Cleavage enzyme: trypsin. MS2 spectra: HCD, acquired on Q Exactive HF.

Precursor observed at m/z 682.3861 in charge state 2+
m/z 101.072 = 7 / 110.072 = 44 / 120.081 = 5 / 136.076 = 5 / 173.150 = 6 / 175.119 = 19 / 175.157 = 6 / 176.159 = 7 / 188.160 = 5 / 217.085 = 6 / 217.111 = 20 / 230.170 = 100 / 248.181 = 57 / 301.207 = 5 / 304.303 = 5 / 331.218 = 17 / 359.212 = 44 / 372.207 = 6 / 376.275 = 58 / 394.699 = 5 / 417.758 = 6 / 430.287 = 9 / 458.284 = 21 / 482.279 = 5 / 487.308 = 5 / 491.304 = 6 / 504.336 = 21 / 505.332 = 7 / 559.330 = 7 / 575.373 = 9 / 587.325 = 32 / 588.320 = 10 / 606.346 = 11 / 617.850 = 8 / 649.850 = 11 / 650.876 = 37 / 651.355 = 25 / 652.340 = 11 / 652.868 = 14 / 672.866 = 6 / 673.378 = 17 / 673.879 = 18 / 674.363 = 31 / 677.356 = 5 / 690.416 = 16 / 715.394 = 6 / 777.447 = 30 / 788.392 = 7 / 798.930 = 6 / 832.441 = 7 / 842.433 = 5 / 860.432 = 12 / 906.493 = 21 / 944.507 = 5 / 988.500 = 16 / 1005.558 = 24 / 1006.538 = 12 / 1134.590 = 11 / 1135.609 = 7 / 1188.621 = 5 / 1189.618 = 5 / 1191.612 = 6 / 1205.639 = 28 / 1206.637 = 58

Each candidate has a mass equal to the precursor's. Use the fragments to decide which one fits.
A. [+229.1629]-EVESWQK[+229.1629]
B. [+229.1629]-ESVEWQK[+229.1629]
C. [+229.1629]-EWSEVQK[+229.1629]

A fits best. Tally of matched b and y ions: 12 for A, 8 for B and 6 for C.

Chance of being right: 0.99
Peak assignments: 230.170 [tag ion], 376.275 [y1], 359.212 [b1], 587.325 [b3], 674.363 [b4], 777.447 [y4], 1005.558 [y6], 504.336 [y2], 906.493 [y5], 458.284 [b2], 673.879 [p-NH3^2], 331.218 [a1], 673.378 [p-H2O^2], 690.416 [y3], 988.500 [b6], 860.432 [b5], 430.287 [a2], 559.330 [a3], 101.072 [imm. Q], 832.441 [a5], 842.433 [b5-H2O], 487.308 [y2-NH3]